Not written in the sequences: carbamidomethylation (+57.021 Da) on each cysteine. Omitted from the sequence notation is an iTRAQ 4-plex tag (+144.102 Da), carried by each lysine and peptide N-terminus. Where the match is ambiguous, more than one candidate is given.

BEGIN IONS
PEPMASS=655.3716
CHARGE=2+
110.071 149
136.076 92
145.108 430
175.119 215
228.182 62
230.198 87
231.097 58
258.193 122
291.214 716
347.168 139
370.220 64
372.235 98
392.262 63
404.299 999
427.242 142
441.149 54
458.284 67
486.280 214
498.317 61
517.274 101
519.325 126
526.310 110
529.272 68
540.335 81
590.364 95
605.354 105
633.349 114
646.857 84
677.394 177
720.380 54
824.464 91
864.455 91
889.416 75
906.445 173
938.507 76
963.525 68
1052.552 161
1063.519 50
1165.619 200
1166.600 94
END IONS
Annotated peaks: 404.299 is y2; 291.214 is y1; 145.108 is cleaved tag; 486.280 is b3; 677.394 is y5; 906.445 is b7; 1052.552 is y8; 519.325 is y3; 258.193 is b1; 633.349 is b4; 605.354 is a4; 372.235 is b2; 590.364 is y4; 824.464 is y6; 230.198 is a1; 646.857 is precursor-NH3++; 938.507 is y7; 889.416 is b7-NH3; 458.284 is a3; 720.380 is b5
Possible sequences:
1. INNFSADIK, probability 99%
Molecular formula: C53[13C]6H96N14[15N]2O17
Precursor mass error: +0.4 ppm
Bond coverage: 8 of 8
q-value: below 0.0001
Taxon: Mus musculus
Measured neutral mass: 1308.729 Da

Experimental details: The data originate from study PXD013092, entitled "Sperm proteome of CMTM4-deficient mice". The specimen is from Mus musculus. Experimental condition: material: sperm; itraq mix: Cmtm4 knockout and wild type. Protease used: trypsin. Analysis was carried out on Q Exactive.